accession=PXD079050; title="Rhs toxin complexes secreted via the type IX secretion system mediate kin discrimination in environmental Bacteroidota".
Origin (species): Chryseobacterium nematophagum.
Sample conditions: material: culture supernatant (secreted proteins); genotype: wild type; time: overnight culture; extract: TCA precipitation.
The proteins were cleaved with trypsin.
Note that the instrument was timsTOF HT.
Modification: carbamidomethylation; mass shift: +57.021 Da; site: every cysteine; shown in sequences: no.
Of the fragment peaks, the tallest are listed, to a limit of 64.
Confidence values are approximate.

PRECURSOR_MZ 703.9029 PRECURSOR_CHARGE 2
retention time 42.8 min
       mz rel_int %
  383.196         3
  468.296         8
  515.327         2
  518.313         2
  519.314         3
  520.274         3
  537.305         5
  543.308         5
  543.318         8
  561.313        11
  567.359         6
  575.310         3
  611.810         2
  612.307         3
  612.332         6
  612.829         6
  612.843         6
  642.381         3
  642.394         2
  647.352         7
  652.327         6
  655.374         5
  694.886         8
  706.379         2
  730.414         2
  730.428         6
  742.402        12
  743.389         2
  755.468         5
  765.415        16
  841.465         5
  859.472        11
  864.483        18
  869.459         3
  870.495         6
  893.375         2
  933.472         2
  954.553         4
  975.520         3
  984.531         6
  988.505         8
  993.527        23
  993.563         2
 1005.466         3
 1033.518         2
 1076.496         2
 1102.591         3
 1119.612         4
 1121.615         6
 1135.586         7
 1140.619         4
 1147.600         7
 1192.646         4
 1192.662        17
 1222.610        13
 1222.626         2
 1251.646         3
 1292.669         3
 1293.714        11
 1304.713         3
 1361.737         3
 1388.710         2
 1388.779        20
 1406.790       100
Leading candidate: LTAKEVIDNYLK [0.50]; alternatively LTAKEVIDNYIK [0.50]
These differ only by I and L, which have the same mass.
Observed mass: 1405.791 Da
Annotated peaks, assuming the first: 537.305 = y4; 652.327 = y5; 765.415 = y6; 864.483 = y7; 993.527 = y8; 1121.615 = y9; 561.313 = y9²⁺; 1192.662 = y10; 1293.714 = y11; 647.352 = y11²⁺; 543.318 = b5; 642.381 = b6; 755.468 = b7; 870.495 = b8; 984.531 = b9; 1147.600 = b10; 520.274 = y4-NH3; 975.520 = y8-H2O; 1119.612 = a10; 694.886 = parent-H2O²⁺; 1406.790 = parent
Likely interfering peptide: AISFEEYVHIAK (2+), giving 468.296 = y4; 567.359 = y5; 730.428 = y6; 859.472 = y7; 988.505 = y8; 1135.586 = y9; 1222.610 = y10